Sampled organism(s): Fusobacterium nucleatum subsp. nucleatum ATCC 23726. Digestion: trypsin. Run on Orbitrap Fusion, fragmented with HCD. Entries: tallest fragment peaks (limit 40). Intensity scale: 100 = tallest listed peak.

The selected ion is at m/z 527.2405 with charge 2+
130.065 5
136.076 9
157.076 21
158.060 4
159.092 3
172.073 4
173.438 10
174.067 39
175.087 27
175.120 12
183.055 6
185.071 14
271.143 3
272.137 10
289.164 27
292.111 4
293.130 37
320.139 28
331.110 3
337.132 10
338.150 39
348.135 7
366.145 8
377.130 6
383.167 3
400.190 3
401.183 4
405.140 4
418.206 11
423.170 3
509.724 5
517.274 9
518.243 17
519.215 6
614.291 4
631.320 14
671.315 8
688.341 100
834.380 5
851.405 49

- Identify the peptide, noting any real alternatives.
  {"W[Oxidation]YGNVENR": "strong, 90%"}

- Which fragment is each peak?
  {"688.341": "y6", "851.405": "y7", "338.150": "a2", "289.164": "y2", "175.087": "a1", "518.243": "precursor-H2O 2+", "631.320": "y5", "175.120": "y1", "418.206": "y3", "272.137": "y2-NH3", "517.274": "y4", "136.076": "imm. Y", "366.145": "b2", "671.315": "y6-NH3", "348.135": "b2-H2O", "834.380": "y7-NH3", "401.183": "y3-NH3", "172.073": "internal-GN", "614.291": "y5-NH3", "271.143": "internal-GNV", "423.170": "b3", "159.092": "imm. W"}